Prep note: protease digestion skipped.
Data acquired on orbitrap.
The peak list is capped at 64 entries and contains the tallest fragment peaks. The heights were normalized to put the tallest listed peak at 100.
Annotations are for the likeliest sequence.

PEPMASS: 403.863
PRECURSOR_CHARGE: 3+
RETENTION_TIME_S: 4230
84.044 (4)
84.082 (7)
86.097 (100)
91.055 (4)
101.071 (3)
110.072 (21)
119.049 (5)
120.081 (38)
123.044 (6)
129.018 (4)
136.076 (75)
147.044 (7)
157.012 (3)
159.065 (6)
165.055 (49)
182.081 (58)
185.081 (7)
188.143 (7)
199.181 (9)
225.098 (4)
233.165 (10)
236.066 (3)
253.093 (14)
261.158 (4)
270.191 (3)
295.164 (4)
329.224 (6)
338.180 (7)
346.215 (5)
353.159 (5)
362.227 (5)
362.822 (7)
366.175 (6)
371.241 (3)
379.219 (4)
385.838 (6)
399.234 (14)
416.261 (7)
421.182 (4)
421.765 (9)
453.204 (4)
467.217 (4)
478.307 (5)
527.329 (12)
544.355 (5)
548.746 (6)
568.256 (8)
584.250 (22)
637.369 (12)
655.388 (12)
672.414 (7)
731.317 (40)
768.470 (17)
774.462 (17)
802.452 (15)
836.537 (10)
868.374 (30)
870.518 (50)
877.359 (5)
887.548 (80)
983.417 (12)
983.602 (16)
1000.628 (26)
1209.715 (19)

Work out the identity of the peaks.
* 182.08 = y1
* 338.18 = y2
* 453.20 = y3
* 584.25 = y4
* 731.32 = y5
* 868.37 = y6
* 983.42 = y7
* 548.75 = y8++
* 199.18 = a2
* 225.10 = internal-DH-CO
* 253.09 = internal-DH
* 366.18 = internal-LDH
* 86.10 = immonium L/I
* 110.07 = immonium H
* 120.08 = immonium F
* 136.08 = immonium Y

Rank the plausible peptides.
LLDHFMDRY
Probability correct: 99%
Further peaks fit a co-eluting peptide: RIEKQFLLY (3+), giving b2 270.19, y2 295.16, b3 399.23, b4 527.33, b5 655.39, b6 802.45